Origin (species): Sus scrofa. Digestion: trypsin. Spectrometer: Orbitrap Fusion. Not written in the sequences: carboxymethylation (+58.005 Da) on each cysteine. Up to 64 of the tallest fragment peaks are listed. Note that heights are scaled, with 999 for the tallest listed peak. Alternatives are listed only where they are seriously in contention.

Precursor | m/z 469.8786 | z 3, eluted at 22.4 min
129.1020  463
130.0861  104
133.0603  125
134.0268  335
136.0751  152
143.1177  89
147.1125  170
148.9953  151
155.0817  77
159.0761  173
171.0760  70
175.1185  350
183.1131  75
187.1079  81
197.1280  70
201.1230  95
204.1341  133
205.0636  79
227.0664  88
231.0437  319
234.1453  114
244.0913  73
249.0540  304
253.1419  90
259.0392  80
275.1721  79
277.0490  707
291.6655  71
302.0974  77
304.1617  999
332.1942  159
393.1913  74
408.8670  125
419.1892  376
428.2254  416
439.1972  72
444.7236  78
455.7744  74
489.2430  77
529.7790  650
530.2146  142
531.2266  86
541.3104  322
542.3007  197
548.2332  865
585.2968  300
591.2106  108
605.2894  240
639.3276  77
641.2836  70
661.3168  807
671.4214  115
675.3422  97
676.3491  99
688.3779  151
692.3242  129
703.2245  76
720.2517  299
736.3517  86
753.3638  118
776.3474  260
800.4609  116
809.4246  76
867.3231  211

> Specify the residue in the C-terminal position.
Lysine, written K.

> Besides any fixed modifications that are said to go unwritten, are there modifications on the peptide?
None.

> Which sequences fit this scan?
KGDECEFLGHSK, 0.99

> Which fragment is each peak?
129.1020 (y1-H2O); 130.0861 (y1-NH3); 147.1125 (y1); 234.1453 (y2); 428.2254 (y4); 541.3104 (y5); 591.2106 (b5); 688.3779 (y6); 703.2245 (b6-NH3); 720.2517 (b6); 867.3231 (b7)